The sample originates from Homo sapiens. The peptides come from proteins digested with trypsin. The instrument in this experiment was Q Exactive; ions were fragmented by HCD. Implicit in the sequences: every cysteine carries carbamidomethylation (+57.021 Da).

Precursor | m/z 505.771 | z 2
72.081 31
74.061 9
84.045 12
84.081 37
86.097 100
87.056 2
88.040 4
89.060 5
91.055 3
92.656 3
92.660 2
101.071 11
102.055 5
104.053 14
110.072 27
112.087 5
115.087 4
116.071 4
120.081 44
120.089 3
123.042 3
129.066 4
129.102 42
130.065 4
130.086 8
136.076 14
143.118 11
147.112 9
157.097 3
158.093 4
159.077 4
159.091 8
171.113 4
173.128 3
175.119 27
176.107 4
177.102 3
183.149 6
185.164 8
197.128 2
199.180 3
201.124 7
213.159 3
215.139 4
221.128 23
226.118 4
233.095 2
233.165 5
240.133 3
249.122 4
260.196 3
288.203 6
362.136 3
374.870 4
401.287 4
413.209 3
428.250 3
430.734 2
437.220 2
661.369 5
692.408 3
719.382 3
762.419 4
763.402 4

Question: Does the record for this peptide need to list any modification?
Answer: No, none to report.

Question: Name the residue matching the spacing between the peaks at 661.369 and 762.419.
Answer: They sit 101.050 apart, and that matches threonine (T) (residue mass 101.048).

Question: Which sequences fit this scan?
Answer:
  TFTMEILR - almost certain

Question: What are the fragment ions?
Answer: 175.119 y1, 288.203 y2, 401.287 y3, 661.369 y5, 762.419 y6, 249.122 b2, 158.093 y1-NH3, 74.061 a1, 221.128 a2, 233.095 int(TM), 362.136 int(TME), 84.045 immonium E-H2O, 86.097 immonium L/I, 102.055 immonium E, 104.053 immonium M, 112.087 immonium R-NH3, 120.081 immonium F

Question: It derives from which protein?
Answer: Dystonin (DST, Q03001), residues 5873 to 5880.

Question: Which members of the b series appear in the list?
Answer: b2.